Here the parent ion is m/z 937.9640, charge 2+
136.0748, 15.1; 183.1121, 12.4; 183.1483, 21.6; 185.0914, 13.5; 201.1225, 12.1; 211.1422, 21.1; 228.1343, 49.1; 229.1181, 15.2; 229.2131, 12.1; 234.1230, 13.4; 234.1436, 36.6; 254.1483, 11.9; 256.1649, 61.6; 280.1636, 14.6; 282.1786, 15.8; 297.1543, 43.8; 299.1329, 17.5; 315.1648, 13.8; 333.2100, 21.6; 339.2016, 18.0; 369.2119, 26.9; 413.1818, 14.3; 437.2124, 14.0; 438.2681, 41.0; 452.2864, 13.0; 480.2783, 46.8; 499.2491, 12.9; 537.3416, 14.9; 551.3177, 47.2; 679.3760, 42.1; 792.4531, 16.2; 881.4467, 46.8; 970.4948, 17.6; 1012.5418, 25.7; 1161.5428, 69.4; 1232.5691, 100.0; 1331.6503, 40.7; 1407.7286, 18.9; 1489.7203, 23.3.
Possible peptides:
* LNSASAVAC[+45.9877]GYLQAFVSK (confident)
Mods: methylthio (MMTS) blocking on C9
Calculated mass: 1873.9066 Da
Mass error: +3.6 ppm
Matched intensity: 55%
Bonds covered: 13 of 17
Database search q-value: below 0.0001
Fragment matches: 136.07 is immonium Y, 228.13 is b2, 234.14 is y2, 297.15 is b3-H2O, 315.16 is b3, 333.21 is y3, 480.28 is y4, 551.32 is y5, 679.38 is y6, 792.45 is y7, 1012.54 is y9, 1161.54 is y10, 1232.57 is y11, 1331.65 is y12, 1489.72 is y14

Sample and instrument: Sample source (organism): Saccharomyces cerevisiae. Recorded for this sample: material: whole cell lysate, affinity pulldown eluate; medium: YPD; time: mid-exponential phase. The digestion used trypsin. Instrument = Q Exactive.